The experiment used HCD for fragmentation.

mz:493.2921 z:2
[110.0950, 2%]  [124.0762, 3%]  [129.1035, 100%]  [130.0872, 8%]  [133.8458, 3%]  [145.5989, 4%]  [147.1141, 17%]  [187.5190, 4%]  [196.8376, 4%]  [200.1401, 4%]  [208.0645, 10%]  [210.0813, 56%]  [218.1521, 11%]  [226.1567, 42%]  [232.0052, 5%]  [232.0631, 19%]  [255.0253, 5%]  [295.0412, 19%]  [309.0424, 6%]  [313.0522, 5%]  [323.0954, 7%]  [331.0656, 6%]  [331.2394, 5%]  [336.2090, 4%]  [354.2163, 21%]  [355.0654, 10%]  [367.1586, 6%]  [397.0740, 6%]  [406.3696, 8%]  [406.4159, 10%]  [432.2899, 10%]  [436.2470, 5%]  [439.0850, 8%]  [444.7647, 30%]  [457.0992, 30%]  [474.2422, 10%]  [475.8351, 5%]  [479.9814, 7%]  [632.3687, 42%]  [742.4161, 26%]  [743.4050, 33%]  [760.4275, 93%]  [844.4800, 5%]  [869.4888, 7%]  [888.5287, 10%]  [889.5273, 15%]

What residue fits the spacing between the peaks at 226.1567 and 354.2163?
The gap comes to 128.0596. The residue that fits is glutamine (Q), residue mass 128.0586.

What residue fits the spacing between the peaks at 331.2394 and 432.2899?
gap=101.0505; residue=threonine (T); residue mass=101.0477

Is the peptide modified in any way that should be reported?
No, nothing to report.

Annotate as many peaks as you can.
[(147.11, "y1 +K"), (218.15, "y2 +A"), (331.24, "y3 +L"), (432.29, "y4 +T"), (632.37, "y6 +AE"), (760.43, "y7 +Q"), (888.53, "y8 +K"), (444.76, "y8^2"), (226.16, "b2 +PK"), (354.22, "b3 +Q"), (129.10, "y1-18"), (130.09, "y1-17"), (200.14, "y2-18"), (742.42, "y7-18"), (743.41, "y7-17"), (436.25, "y8-17^2"), (336.21, "b3-18")]

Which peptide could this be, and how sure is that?
PKQAETLAK (99%)